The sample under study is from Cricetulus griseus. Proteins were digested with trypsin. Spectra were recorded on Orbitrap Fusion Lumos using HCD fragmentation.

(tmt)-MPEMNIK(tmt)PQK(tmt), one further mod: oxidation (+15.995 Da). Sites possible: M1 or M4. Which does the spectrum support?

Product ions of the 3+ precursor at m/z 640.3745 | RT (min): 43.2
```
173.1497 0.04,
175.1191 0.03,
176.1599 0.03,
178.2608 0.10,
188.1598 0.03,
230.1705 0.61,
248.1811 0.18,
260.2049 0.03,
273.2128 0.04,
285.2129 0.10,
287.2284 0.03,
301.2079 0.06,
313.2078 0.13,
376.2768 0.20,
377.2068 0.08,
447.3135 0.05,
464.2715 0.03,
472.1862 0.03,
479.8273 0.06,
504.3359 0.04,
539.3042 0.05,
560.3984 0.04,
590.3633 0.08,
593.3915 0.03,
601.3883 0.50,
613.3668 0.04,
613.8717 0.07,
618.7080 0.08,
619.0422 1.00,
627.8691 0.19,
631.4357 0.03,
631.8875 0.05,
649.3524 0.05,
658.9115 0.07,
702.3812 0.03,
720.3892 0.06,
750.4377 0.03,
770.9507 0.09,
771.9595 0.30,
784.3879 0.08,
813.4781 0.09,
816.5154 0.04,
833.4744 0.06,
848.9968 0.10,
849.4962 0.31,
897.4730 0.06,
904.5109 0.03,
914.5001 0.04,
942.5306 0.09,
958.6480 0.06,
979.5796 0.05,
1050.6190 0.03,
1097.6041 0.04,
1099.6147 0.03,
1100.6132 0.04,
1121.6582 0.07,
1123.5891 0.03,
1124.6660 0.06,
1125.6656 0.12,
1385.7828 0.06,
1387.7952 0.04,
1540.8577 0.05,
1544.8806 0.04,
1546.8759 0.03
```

M1 carries the modification: (tmt)-M(ox)PEMNIK(tmt)PQK(tmt). With the modification on M1 there is a fit to b1 at 377.2068, y7++ at 658.9115 and y9++ at 771.9595; with it on M4 there is not.

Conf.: firm
Peak assignments: 230.1705 is tag ion, 376.2768 is y1, 377.2068 is b1, 472.1862 is PEMN internal, 479.8273 is y4++, 504.3359 is y2, 539.3042 is b3-CH4SO, 593.3915 is y6++, 601.3883 is y3, 619.0422 is precursor-CH4SO+++, 658.9115 is y7++, 771.9595 is y9++, 784.3879 is b5-CH4SO, 897.4730 is b6-CH4SO, 942.5306 is PEMNIK(tmt) internal, 958.6480 is y4